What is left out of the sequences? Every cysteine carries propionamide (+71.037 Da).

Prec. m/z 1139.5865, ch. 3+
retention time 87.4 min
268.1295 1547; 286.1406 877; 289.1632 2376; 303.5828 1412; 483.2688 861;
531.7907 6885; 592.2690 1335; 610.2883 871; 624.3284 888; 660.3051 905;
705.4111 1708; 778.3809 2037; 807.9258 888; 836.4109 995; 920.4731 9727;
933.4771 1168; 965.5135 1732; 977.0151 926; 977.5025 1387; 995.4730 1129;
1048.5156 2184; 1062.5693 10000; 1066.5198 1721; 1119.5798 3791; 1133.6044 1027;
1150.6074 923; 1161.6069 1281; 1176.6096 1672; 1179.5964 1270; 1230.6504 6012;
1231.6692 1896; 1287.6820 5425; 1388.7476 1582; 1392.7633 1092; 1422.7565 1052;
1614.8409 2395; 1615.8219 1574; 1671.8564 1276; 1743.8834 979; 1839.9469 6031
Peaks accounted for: 268.1295 (int PST-H2O), 286.1406 (int PST), 289.1632 (y3), 483.2688 (y9++), 531.7907 (y10++), 660.3051 (b6-H2O), 705.4111 (y7), 807.9258 (y16++), 920.4731 (y19++), 965.5135 (y9), 977.0151 (y20++), 995.4730 (b9), 1048.5156 (b10-H2O), 1062.5693 (y10), 1066.5198 (b10), 1119.5798 (y23++), 1133.6044 (y11), 1161.6069 (b11-H2O), 1179.5964 (b11), 1230.6504 (y12), 1287.6820 (y13), 1388.7476 (y14), 1614.8409 (y16), 1671.8564 (y17), 1839.9469 (y19)
ID: TLNYDAFGLALPSTLPAGPETGPAPPYGLFVGGR
Confidence in the match: 90%
PTMs: none; Calculated monoisotopic mass: 3415.7452 Da; Intensity explained: 79%; Cleavages seen: 15 of 33; From protein: Aldehyde dehydrogenase family 16 member A1 (ALDH16A1, A6QR56); Location: 500-533; Species: Bos taurus; Order taken from the database: T1-L9, P12-T14, P16-A17, P19-E20, P26-Y27, G28-V31, G32-R34

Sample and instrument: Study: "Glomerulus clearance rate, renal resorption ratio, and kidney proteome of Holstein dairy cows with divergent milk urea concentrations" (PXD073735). Species: Bos taurus. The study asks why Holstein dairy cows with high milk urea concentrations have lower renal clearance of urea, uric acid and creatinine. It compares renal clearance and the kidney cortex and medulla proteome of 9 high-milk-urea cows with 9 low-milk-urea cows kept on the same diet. Conditions of this sample: strain: German Holstein; material: kidney cortex and medulla; medium: total mixed ration, 15% crude protein. The sample was digested using trypsin. MS instrument: Q Exactive HF.